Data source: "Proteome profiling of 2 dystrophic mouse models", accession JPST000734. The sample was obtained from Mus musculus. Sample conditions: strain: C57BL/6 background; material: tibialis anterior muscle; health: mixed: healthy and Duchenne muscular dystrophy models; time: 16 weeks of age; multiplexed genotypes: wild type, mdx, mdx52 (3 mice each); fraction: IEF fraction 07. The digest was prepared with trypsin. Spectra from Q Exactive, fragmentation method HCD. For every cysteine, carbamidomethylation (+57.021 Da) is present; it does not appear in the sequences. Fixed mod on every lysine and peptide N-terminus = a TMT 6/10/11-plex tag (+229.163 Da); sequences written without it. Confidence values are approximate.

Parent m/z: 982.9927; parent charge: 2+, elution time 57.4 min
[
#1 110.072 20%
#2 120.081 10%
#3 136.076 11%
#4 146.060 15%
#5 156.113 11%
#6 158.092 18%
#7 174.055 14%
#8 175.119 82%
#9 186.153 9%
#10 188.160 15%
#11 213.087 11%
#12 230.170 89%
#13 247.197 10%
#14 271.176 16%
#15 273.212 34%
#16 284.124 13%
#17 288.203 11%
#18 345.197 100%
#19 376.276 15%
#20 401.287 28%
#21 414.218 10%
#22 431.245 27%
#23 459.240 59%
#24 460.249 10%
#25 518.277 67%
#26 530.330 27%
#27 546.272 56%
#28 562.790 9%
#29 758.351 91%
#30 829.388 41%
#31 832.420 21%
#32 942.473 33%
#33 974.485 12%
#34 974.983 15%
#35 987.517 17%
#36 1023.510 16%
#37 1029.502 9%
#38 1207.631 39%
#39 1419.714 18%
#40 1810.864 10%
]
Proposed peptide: DNSPDALSSW[Trp->Kynurenin]EELLR (confidence 0.85)
Modified residues: oxidation to kynurenine on W10
Calculated mass: 1963.9690 Da
Intensity explained: 80%
Annotation: 345.197: b1, 758.351: b5, 230.170: whole tag, 175.119: y1, 518.277: a3, 459.240: b2, 546.272: b3, 829.388: b6, 1207.631: y10, 942.473: b7, 401.287: y3, 530.330: y4, 431.245: a2, 832.420: y6-NH3, 158.092: y1-NH3, 1419.714: y12, 1023.510: y8, 271.176: y2-NH3, 974.983: parent-NH3^2 isotope, 284.124: internal PDA, 974.485: parent-NH3^2, 213.087: internal PD, 288.203: y2, 1029.502: b8